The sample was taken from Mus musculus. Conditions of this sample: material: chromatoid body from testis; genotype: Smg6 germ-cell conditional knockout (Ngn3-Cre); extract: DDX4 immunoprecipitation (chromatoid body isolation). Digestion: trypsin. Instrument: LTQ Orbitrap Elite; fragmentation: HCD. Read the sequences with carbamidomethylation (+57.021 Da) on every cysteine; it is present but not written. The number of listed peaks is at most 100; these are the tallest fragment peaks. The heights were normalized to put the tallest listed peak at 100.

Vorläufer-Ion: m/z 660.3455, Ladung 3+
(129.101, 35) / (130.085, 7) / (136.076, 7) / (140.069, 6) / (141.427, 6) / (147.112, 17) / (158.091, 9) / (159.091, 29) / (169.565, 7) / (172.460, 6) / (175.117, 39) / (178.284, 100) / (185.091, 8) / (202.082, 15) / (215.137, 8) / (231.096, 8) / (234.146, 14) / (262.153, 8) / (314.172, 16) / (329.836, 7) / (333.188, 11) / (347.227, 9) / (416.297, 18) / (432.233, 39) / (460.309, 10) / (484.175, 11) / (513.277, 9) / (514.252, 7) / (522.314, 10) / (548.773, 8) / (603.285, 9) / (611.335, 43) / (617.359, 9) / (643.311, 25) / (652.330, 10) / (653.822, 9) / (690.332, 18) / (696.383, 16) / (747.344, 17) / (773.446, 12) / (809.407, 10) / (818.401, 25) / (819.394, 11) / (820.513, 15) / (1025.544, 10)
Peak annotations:
129.10  y1-H2O
130.09  y1-NH3
147.11  y1
231.10  b2
416.30  y3
513.28  y9++
611.34  y11++
696.38  y13++
809.41  y15-H2O++
1025.54  y9
Peptide call: ETLEDGLPVHDGKGDIRK
Confidence: 0.90
Mods: none; Molecular formula: C84H139N25O30; Monoisotopic mass: 1978.0120 Da; Cleavages seen: 6 of 17; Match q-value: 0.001; Protein match: Heme oxygenase 2 (Hmox2, O70252); Location: 246-263; Organism: Mus musculus; Stretches of unproven order: E1-T2, L3-D5, G6-L7, P8-V9, H10-D15, I16-R17